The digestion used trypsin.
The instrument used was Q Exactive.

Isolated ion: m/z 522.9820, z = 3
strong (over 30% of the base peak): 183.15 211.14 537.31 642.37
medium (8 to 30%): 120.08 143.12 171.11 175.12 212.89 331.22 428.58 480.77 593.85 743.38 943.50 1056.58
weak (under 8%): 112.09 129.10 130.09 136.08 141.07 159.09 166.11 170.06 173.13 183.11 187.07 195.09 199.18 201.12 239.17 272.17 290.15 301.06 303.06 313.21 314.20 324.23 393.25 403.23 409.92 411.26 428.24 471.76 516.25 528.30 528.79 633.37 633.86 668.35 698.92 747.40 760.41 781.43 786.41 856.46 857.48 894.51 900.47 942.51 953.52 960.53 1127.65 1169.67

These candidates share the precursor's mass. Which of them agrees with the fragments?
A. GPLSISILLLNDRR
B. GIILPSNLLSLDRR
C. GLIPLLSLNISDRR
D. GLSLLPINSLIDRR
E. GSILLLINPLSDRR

C

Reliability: 99%
Peaks accounted for:
112.09,Imm-R-NH3
143.12,a2
166.11,y2++
171.11,b2
173.13,internal LS-CO
175.12,y1
183.11,internal LS-H2O
183.15,internal IP-CO
201.12,internal LS
211.14,internal IP
313.21,y2-H2O
314.20,y2-NH3
324.23,internal LIP
331.22,y2
411.26,internal PLLS
428.58,y11+++
471.76,y8-H2O++
480.77,y8++
516.25,y4-NH3
528.30,y9-H2O++
528.79,y9-NH3++
537.31,y9++
593.85,y10++
633.37,y11-H2O++
633.86,y11-NH3++
642.37,y11++
698.92,y12++
743.38,y6-NH3
760.41,y6
856.46,y7-NH3
942.51,y8-H2O
943.50,y8-NH3
960.53,y8
1056.58,y9-NH3
1169.67,y10-NH3